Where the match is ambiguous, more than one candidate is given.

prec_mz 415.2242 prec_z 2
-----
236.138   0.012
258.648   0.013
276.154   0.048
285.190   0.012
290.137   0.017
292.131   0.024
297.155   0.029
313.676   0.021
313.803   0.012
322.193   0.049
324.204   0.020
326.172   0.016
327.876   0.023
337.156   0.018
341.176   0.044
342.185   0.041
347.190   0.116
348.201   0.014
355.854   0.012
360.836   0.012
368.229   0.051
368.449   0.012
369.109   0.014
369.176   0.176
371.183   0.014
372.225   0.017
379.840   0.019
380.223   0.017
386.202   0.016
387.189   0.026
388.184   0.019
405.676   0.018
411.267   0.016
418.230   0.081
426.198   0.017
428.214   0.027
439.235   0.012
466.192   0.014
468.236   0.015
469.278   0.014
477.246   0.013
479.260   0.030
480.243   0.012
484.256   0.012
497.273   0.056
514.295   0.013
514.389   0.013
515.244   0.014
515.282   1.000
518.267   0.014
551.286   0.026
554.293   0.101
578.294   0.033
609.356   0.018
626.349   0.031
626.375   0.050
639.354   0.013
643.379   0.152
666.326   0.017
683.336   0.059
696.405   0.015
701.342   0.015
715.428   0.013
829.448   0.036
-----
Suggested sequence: KADPEAAK
Assignment confidence: probable
Molecular formula: C35H60N10O13
Error: -0.3 ppm
Explained intensity: 49%
Bonds covered: 4 of 7
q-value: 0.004
Protein's organism: Caulobacter vibrioides
Order not fixed by the main ion series: A2-D3, E5-A7
Interpreted peaks: 297.155 is b3-H2O, 369.176 is PEAA internal, 418.230 is y4, 497.273 is y5-H2O, 515.282 is y5, 683.336 is b7, 701.342 is y7

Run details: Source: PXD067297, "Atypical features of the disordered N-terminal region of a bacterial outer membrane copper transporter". Material from Caulobacter vibrioides NA1000 was analysed. Experimental condition: strain: NA1000; medium: PYE. Digestion: trypsin. MS used: timsTOF Pro.